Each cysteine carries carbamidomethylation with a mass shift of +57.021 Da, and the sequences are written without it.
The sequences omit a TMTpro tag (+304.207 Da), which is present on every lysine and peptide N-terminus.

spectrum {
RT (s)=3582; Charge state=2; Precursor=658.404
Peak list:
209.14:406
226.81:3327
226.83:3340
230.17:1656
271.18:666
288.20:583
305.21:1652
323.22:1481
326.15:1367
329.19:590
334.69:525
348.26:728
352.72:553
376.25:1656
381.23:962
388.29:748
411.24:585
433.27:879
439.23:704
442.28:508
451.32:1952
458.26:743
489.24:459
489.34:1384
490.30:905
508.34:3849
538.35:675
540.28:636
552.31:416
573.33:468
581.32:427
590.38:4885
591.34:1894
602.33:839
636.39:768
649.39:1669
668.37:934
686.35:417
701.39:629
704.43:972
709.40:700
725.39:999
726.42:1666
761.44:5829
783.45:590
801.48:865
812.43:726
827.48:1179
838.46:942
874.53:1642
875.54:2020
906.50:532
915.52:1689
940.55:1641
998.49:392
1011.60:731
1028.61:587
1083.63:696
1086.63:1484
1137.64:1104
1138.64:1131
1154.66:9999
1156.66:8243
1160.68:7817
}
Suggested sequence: AITPNNIIR - 99%
Chemical formula: C52[13C]7H103N15[15N]2O16
Theoretical neutral mass: 1314.7944 Da
Explained intensity: 22%
Bond coverage: 6 of 8
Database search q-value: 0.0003
Protein's organism: Bdellovibrio bacteriovorus
Observed mass: 1314.793 Da
Order not fixed by the main ion series: P4-N5, I8-R9
Marked peaks:
590.38,b(3)
915.52,b(6)
726.42,y(6)
376.25,b(1)
305.21,intact tag
940.55,y(8)
489.34,b(2)
326.15,int(PNN)
827.48,y(7)
801.48,b(5)
348.26,a(1)
439.23,int(PNNI)
709.40,y(6)-17
271.18,y(2)-17
1028.61,b(7)
288.20,y(2)
Another precursor seems to contribute: GQTLGLVGESGCGK (3+), giving y(1) 451.32, b(2) 490.30, y(2) 508.34, b(3) 591.34, y(3) 668.37, b(4) 704.43, y(4) 725.39, b(5) 761.44, y(5) 812.43, b(6) 874.53, y(7) 998.49

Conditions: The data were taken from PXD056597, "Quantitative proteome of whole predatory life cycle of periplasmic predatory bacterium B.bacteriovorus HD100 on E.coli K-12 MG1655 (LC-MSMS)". Sample source (organism): Bdellovibrio bacteriovorus HD100. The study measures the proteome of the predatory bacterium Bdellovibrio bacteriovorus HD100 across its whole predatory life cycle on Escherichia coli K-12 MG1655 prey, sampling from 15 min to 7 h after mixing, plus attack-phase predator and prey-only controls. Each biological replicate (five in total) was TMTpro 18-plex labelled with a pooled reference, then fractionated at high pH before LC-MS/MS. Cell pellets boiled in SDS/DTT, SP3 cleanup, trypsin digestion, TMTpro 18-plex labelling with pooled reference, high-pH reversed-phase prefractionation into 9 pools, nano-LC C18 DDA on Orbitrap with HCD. The sample: strain: HD100 and K-12 MG1655; material: cell pellet; genotype: wild type; medium: Ca/HEPES buffer. Enzyme: trypsin. Instrument for these spectra: Orbitrap Fusion Lumos.